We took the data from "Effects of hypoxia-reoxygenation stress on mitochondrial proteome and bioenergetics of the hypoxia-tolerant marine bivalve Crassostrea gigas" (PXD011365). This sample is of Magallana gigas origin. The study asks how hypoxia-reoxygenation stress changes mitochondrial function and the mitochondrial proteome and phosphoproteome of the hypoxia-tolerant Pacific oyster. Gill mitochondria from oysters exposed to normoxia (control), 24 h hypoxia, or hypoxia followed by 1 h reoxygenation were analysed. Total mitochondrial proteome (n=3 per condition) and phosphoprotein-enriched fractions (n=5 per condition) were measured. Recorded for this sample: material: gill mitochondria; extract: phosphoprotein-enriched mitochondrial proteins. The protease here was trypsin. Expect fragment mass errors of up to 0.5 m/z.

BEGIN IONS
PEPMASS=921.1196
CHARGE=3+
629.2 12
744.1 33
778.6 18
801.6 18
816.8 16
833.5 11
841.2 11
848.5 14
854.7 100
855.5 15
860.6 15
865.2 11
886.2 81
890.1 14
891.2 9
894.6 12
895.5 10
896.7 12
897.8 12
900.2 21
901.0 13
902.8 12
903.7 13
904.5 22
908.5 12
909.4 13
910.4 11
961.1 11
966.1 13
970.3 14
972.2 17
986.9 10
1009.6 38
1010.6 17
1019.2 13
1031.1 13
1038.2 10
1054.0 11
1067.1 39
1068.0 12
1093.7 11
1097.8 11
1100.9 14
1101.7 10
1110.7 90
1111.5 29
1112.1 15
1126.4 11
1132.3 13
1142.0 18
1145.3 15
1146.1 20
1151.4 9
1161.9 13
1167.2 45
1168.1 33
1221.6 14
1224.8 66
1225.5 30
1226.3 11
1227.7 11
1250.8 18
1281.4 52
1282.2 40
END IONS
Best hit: SLLDLSDSTLDDKKMEELVTSMYK
Confidence: 99%
Mods: none | Calculated monoisotopic mass: 2760.3449 Da | Cleavages seen: 10 of 23 | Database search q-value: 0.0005 | Residues the ladder does not order: S1-L2, S6-D7, T9-D11, K13-E16, L18-K24
Matched peaks: 744.1: y12 2+, 801.6: y13 2+, 966.1: y16 2+, 1009.6: y17 2+, 1110.7: y19 2+, 1167.2: y20 2+, 1224.8: y21 2+, 1281.4: y22 2+, 854.7: y22 3+, 896.7: b16 2+, 961.1: b17 2+, 629.2: y5 or b6, 1067.1: y18 2+ or b19 2+